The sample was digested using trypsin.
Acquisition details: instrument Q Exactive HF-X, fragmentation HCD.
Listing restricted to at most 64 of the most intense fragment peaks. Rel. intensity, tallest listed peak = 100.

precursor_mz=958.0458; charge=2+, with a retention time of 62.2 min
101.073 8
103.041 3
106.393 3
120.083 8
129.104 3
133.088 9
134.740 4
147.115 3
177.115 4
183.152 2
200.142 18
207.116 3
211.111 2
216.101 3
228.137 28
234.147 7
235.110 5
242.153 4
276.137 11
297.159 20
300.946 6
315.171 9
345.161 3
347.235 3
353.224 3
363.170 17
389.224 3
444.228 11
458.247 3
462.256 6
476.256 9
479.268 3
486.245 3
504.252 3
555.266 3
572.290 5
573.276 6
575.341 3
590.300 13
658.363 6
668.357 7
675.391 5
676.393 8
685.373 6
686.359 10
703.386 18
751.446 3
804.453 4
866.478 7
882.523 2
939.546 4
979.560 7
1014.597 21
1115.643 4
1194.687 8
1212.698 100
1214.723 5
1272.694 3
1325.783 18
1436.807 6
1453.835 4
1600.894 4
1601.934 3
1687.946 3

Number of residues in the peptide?
The peptide is 17 residues long.

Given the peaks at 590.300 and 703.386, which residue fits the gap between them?
Spacing 113.086 -> leucine or isoleucine (L/I), residue mass 113.084.

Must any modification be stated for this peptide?
No, there is none to report.

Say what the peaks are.
y1: 147.115
y2: 234.147
y3: 347.235
y4: 462.256
y5: 575.341
y6: 676.393
y7: 804.453
y9: 1014.597
y10: 1115.643
y11: 1212.698
y12: 1325.783
y13: 1453.835
y14: 1600.894
y15: 1687.946
b2: 228.137
b3: 315.171
b5: 590.300
b6: 703.386
y1-H2O: 129.104
y11-H2O: 1194.687
b2-NH3: 211.111
b3-H2O: 297.159
b4-H2O: 444.228
b5-H2O: 572.290
b5-NH3: 573.276
b6-H2O: 685.373
b6-NH3: 686.359
b13-NH3: 1436.807
a2: 200.142
a6: 675.391
SF-CO internal: 207.116
SF internal: 235.110
QL internal: 242.153
FQ internal: 276.137
SFQ-H2O internal: 345.161
SFQ internal: 363.170
FQL internal: 389.224
LSFQ internal: 476.256
imm(Q): 101.073
imm(F): 120.083

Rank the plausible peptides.
NLSFQLPTPIQTLDISK, 99%